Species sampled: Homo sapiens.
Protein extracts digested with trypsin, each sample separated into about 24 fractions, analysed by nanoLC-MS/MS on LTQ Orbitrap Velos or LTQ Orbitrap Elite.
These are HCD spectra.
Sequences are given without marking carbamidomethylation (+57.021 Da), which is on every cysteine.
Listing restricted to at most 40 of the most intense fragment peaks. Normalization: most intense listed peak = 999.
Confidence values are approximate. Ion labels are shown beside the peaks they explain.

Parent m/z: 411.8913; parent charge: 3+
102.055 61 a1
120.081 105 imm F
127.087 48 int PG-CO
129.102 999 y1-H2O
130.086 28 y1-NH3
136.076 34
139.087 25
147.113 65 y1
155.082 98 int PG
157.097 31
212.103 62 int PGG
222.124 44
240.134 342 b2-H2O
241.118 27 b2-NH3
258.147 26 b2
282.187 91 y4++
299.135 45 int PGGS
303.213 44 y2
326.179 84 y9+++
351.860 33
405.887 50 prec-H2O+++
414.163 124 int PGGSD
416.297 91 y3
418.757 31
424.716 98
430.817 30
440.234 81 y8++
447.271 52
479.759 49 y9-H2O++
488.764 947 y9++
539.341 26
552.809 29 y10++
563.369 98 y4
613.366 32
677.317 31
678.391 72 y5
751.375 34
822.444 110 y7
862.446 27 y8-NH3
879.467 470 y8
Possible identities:
1. Q(deam)KPGGSDFLRK (confidence 99%)
Mods: deamidation on Q1 | Elemental formula: C54H88N16O17 | Precursor error: +0.6 ppm | Bond coverage: 9 of 10 | Protein match: cAMP-regulated phosphoprotein 19 (ARPP19, P56211) | Residues: 41-51 | Species: Homo sapiens | Measured neutral mass: 1232.652 Da